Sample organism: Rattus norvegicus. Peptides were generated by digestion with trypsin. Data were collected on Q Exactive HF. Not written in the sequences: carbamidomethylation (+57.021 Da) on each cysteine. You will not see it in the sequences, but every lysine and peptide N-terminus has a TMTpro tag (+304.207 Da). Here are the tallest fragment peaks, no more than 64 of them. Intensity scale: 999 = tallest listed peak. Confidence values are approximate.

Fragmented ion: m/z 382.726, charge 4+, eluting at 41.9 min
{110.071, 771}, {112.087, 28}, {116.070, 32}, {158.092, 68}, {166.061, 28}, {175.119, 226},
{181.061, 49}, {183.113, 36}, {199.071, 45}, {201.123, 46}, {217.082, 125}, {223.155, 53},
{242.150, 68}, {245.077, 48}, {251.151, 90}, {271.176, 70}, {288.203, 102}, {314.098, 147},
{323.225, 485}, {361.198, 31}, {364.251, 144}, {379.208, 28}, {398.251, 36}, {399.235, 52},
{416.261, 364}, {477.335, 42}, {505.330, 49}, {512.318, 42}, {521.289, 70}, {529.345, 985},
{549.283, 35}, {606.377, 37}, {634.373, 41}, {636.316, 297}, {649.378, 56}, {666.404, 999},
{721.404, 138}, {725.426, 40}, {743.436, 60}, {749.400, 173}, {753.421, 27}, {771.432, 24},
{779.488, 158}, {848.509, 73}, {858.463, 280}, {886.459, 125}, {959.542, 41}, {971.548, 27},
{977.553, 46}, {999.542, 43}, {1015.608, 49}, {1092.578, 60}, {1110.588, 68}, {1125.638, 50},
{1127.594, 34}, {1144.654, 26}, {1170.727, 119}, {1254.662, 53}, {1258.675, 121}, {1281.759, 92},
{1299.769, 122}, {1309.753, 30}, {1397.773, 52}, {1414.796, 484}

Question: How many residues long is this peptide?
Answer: The peptide has 10 residues.

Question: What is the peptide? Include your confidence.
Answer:
#1 IDESIHLQLR (confidence 99%)

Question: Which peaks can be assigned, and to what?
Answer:
ion	m/z
y1 +R	175.119
y2 +L	288.203
y3 +Q	416.261
y4 +L	529.345
y5 +H	666.404
y6 +I	779.488
y9 +DES	1110.588
b4	749.400
b6 +IH	999.542
y1-NH3	158.092
y2-NH3	271.176
y3-H2O	398.251
y3-NH3	399.235
y4-NH3	512.318
y5-NH3	649.378
y7-H2O	848.509
y8-H2O	977.553
y9-H2O	1092.578
a2	505.330
a3	634.373
a4	721.404
a6	971.548
int(SI-H2O)	183.113
int(ES-H2O)	199.071
int(SI)	201.123
int(ES)	217.082
int(IH-CO)	223.155
int(LQ)	242.150
int(DE)	245.077
int(IH)	251.151
int(HLQ)	379.208
imm(H)	110.071
imm(R-NH3)	112.087

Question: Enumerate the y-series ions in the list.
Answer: y1, y2, y3, y4, y5, y6 and y9.

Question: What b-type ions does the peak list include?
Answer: b4 and b6.

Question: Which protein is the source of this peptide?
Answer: Eukaryotic translation initiation factor 3 subunit L (Eif3l, A0A8I5ZLD0), residues 439 to 448.